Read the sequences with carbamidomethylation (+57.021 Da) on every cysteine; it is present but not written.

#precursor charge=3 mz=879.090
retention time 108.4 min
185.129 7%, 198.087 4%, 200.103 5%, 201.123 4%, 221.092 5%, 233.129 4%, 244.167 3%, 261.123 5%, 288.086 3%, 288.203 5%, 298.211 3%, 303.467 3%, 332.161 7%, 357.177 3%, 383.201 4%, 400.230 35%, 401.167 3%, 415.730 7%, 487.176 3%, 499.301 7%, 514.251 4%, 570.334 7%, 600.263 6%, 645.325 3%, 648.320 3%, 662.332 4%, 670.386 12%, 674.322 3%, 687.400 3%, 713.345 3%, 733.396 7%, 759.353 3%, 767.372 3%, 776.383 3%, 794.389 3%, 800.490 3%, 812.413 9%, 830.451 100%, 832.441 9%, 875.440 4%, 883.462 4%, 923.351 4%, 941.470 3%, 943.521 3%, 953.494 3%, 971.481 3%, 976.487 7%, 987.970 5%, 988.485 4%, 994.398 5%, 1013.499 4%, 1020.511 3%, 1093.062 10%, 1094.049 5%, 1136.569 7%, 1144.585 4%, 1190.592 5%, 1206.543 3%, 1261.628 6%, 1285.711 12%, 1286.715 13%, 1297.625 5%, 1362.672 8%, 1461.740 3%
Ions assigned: 400.230 (y4); 499.301 (y5); 570.334 (y6); 733.396 (y7); 830.451 (y8); 415.730 (y8²⁺); 943.521 (y9); 1362.672 (y13); 200.103 (b2); 487.176 (b5); 600.263 (b6); 713.345 (b7); 812.413 (b8); 883.462 (b9); 383.201 (y4-NH3); 794.389 (b8-H2O); 233.129 (int PY-CO); 261.123 (int PY); 332.161 (int PYA); 401.167 (int DGDI)
Likeliest peptide: AQDGDILVAGGM(ox)ESMSNIPYAVPAGR (prob. 0.75) or AQDGDILVAGGMESM(ox)SNIPYAVPAGR (prob. 0.20)
Too few site-determining ions to place the modification firmly.
Protein: acetyl-CoA C-acetyltransferase (BATR1942_10390, A0ABM5LYN8)
Protein positions: 104-129
Species: Bacillus atrophaeus
Precursor neutral mass: 2634.248 Da

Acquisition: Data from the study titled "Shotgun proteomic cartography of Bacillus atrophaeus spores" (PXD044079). The sample was sourced from Bacillus atrophaeus ATCC 9372. The proteins underwent trypsin digestion. Instrument = Q Exactive HF.